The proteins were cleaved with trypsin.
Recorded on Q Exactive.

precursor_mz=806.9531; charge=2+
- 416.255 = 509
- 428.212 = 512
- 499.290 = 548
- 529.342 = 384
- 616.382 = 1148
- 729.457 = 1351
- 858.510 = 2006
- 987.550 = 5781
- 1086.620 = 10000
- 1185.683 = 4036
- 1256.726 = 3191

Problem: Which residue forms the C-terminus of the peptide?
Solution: Arginine, written R.

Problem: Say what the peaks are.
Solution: 416.26 y4, 428.21 b5, 529.34 y5, 616.38 y6, 729.46 y7, 858.51 y8, 987.55 y9, 1086.62 y10, 1185.68 y11, 1256.73 y12

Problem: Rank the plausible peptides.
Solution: GIGEAVVEELSILGAR
Conf.: near certain